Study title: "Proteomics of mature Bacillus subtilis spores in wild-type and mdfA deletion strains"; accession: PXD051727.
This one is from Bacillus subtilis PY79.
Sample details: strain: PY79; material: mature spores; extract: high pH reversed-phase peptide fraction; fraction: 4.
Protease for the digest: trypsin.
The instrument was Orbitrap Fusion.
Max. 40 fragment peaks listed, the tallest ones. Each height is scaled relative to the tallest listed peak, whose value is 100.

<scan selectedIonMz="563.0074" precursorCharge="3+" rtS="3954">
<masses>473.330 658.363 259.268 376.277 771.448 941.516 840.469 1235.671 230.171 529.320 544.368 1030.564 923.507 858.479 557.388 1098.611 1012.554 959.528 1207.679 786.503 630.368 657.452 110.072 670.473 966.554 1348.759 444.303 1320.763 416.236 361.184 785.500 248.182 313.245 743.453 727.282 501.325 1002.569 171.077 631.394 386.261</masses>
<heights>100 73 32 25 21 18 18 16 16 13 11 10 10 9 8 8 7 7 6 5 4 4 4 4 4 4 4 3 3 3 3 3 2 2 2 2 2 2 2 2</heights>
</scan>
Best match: [TMT6plex]-EGLEISTALAPK[TMT6plex]
Match probability: 99%
Chemical formula: C70[13C]8H133N15[15N]2O23; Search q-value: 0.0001; Neutral mass: 1686.000 Da
Peak annotations:
- 230.171: whole tag
- 376.277: y1
- 416.236: b2
- 473.330: y2
- 501.325: a3
- 529.320: b3
- 544.368: y3
- 630.368: a4
- 657.452: y4
- 658.363: b4
- 743.453: a5
- 771.448: b5
- 840.469: b6-H2O
- 858.479: b6
- 941.516: b7-H2O
- 959.528: b7
- 1002.569: a8
- 1012.554: b8-H2O
- 1030.564: b8